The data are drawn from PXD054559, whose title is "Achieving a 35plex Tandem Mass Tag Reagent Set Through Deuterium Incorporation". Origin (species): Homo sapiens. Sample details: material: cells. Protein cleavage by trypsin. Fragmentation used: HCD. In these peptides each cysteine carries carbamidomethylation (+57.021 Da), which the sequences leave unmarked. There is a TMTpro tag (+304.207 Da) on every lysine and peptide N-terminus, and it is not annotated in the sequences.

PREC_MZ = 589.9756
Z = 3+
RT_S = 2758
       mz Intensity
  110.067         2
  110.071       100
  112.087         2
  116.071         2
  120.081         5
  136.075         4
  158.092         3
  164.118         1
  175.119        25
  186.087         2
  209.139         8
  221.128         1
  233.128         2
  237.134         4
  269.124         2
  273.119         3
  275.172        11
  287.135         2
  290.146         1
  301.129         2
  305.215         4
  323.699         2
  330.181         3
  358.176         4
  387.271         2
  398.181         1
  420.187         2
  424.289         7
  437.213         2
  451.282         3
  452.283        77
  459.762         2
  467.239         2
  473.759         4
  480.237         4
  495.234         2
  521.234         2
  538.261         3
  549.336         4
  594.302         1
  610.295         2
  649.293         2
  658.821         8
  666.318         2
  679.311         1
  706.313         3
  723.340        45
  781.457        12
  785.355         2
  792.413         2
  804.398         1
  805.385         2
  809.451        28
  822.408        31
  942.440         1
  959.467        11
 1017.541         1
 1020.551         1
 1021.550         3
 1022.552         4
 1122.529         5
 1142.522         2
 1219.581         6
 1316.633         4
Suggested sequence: FPPYHVGQTFDR [secure]
PTMs: only the fixed ones
Chemical formula: C77[13C]7H119N19[15N]2O21
Calculated mass: 1766.9065 Da
Precursor mass error: -0.9 ppm
Bond coverage: 11 of 11
Protein: Y-box-binding protein 3 (YBX3, P16989)
Organism: Homo sapiens
Stretches of unproven order: none
Peak labels: y(1) 175.119, y(2) 290.146, y(3) 437.213, y(4) 538.261, y(5) 666.318, y(6) 723.340, y(7) 822.408, y(8) 959.467, y(8)^2 480.237, y(9) 1122.529, y(10) 1219.581, y(10)^2 610.295, y(11) 1316.633, y(11)^2 658.821, b(1) 452.283, b(2) 549.336, b(4) 809.451, b(5)^2 473.759, y(1)-17 158.092, y(2)-17 273.119, y(3)-17 420.187, y(4)-17 521.234, y(5)-17 649.293, y(6)-17 706.313, y(7)-18 804.398, y(7)-17 805.385, y(8)-17 942.440, a(1) 424.289, a(4) 781.457, internal GQ 186.087, internal HV-28 209.139, internal HV 237.134, internal GQT-18 269.124, internal GQT 287.135, internal YH 301.129, internal PPY 358.176, internal PYH 398.181, internal PPYH 495.234, internal PPYHV 594.302, Imm-H 110.071, Imm-R-17 112.087, Imm-F 120.081, Imm-Y 136.075, cleaved tag 305.215